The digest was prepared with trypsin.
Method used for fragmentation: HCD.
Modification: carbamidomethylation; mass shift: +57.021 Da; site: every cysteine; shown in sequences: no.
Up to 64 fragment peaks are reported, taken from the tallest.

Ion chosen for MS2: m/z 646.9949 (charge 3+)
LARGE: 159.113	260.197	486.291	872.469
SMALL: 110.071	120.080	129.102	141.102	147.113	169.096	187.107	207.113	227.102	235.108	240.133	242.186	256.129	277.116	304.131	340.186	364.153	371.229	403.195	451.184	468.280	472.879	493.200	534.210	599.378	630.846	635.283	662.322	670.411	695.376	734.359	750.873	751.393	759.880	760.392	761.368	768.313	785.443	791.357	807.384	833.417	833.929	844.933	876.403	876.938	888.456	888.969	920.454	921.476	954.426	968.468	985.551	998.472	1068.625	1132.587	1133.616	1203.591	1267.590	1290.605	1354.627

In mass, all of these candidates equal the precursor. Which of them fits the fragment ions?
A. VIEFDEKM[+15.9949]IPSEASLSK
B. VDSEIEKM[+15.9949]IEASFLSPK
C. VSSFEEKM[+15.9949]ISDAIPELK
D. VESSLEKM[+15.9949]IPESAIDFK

Answer C: VSSFEEKM[+15.9949]ISDAIPELK. Match counts for b and y ions: 2 for A, 2 for B, 19 for C and 2 for D.

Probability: 99%
Annotation:
- 486.29: y4
- 159.11: a2
- 260.20: y2
- 872.47: y8
- 920.45: y16^2
- 187.11: b2
- 120.08: F immonium
- 227.10: internal PE
- 785.44: y7
- 340.19: internal IPE
- 129.10: y1-H2O
- 876.94: y15^2
- 256.13: b3-H2O
- 888.46: y16-CH4SO^2
- 147.11: y1
- 670.41: y6
- 985.55: y9
- 207.11: internal SF-CO
- 833.42: y14^2
- 169.10: b2-H2O
- 599.38: y5
- 844.93: y15-CH4SO^2
- 1132.59: y10
- 954.43: b8
- 807.38: b7
- 635.28: b11^2
- 630.85: y11^2
- 759.88: y13^2
- 695.38: y12^2
- 235.11: internal SF
- 277.12: internal FE
- 242.19: y2-H2O
- 468.28: y4-H2O
- 403.20: b4-H2O
- 371.23: y3-H2O
- 451.18: internal SSFE
- 364.15: internal SFE
- 750.87: y13-H2O^2